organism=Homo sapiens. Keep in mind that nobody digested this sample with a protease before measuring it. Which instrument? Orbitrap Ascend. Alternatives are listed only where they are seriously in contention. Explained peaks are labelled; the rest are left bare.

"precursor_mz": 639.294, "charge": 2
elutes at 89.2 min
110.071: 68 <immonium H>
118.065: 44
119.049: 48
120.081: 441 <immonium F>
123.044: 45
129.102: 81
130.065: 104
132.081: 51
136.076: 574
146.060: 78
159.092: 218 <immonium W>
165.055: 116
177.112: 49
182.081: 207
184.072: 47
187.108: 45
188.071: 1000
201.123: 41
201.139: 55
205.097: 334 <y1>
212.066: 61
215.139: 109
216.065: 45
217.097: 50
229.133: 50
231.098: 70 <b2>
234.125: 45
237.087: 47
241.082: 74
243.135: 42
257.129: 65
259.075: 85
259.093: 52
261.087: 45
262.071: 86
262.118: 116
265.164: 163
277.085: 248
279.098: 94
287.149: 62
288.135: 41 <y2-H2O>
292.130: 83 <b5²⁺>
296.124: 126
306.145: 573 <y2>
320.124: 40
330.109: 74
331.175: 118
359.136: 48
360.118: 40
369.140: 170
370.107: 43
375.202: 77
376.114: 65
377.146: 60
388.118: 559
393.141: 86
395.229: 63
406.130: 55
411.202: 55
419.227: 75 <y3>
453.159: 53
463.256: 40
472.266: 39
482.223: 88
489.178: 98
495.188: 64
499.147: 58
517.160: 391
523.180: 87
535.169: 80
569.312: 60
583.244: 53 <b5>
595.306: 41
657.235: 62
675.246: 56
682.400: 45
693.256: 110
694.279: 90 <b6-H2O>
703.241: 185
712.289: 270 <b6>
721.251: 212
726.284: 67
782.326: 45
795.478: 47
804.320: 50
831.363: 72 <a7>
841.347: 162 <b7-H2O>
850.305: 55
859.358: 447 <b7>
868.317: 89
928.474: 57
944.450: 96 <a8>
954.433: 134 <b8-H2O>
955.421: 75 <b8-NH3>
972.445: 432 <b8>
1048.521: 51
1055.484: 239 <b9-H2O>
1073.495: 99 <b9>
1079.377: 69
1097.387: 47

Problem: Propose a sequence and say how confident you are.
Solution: ETHTNEFITW [99%]
Probably mixed in: EEM[+15.9949]EWFNNY (2+, m/z 639.24): y1 = 182.081, b2 = 259.093, y2 = 296.124, b3 = 406.130, b4 = 535.169, b5 = 721.251, b6 = 868.317